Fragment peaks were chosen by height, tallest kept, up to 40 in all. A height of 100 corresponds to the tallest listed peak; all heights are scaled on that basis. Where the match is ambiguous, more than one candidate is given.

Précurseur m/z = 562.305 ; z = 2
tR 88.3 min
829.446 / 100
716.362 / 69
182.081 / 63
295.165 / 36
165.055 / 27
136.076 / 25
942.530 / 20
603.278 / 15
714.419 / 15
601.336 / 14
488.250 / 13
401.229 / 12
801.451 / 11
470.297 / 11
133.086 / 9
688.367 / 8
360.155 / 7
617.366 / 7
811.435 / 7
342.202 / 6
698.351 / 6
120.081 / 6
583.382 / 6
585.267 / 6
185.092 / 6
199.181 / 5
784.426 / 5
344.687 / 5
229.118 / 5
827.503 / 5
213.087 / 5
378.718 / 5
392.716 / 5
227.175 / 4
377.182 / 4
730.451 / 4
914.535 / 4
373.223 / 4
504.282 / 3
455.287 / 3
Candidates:
1. DPFKDIILY, 0.99
PTMs: none; Elemental formula: C55H82N10O15; Calculated monoisotopic mass: 1122.5961 Da; Share of listed intensity explained: 84%; Cleavages seen: 7 of 8; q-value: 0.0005; From protein: eIF5-mimic protein 2 (BZW1, Q7L1Q6)
Marked peaks:
182.081: y1
295.165: y2
213.087: b2
360.155: b3
488.250: b4
603.278: b5
716.362: b6
829.446: b7
942.530: b8
585.267: b5-H2O
698.351: b6-H2O
811.435: b7-H2O
185.092: a2
688.367: a6
801.451: a7
914.535: a8
199.181: internal II-CO
227.175: internal II
229.118: internal DI
342.202: internal DII
373.223: internal PFK
455.287: internal DIIL
470.297: internal KDII
504.282: internal FKDI
601.336: internal PFKDI
714.419: internal PFKDII
120.081: immonium F
136.076: immonium Y

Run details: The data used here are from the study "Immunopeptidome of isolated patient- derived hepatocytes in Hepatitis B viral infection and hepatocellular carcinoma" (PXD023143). The material is from Homo sapiens. Peptides analyzed as is, no protease digest. Note that the data were acquired on Orbitrap Fusion Lumos with HCD fragmentation.